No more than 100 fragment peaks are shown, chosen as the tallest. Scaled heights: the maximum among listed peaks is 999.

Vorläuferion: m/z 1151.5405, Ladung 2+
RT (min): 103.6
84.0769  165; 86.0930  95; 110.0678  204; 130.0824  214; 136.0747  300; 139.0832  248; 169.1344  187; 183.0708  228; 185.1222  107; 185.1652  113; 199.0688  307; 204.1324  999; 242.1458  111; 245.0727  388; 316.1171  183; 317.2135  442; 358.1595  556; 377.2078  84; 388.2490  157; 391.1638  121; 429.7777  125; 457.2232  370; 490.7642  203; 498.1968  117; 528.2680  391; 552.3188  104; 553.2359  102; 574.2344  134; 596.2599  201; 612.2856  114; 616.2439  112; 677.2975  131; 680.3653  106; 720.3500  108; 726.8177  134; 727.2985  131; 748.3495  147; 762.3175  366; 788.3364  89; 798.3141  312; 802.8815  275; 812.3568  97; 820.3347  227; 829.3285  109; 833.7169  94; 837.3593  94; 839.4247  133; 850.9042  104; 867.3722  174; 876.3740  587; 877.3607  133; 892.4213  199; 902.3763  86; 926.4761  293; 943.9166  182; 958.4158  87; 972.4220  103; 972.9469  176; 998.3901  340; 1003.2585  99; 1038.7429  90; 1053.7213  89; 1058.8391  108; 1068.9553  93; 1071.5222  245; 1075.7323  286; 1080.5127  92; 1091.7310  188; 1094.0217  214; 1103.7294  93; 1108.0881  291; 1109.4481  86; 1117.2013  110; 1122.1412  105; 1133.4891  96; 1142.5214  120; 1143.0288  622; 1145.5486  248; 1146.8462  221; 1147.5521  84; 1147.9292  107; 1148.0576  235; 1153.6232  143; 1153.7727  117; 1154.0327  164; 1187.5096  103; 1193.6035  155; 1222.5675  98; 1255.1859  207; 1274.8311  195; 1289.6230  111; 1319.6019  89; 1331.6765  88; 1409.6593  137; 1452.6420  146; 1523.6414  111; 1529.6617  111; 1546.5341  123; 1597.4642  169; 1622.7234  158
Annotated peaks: 86.0930 = immonium L/I, 110.0678 = immonium H, 136.0747 = immonium Y, 204.1324 = y2, 245.0727 = b2, 317.2135 = y3, 358.1595 = b3, 388.2490 = y4, 457.2232 = b4, 528.2680 = b5, 680.3653 = y6, 726.8177 = b13++, 762.3175 = b14++, 867.3722 = b16-H2O++, 876.3740 = b16++, 972.4220 = b9, 972.9469 = y18++, 1080.5127 = y10, 1094.0217 = y20++, 1109.4481 = b10, 1142.5214 = prec-H2O++, 1143.0288 = prec-NH3++, 1193.6035 = y11, 1222.5675 = b11, 1523.6414 = b14, 1622.7234 = b15
Top candidate: DELVAEAEDHIDDAVEYAIGK
Confidence: 99%
PTMs: none
Mass error: +0.7 ppm
Cleavages seen: 15 of 20
Precursor neutral mass: 2301.066 Da

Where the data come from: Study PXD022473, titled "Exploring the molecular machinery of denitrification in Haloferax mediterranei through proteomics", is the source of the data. The sample is from Haloferax mediterranei ATCC 33500. Sample details: strain: R-4 (ATCC 33500); material: membrane fraction (detergent micelles); genotype: wild type; treatment: anaerobic with 50 mM nitrate (denitrifying); time: 6 days anaerobic incubation; medium: 20% salt water with 0.5% yeast extract; extract: Triton X-100 solubilised membrane proteins; method: reversed-phase peptide LC, positive ESI QTOF, Auto MS/MS. The peptides result from digestion with trypsin. Peptide fragmentation: CID.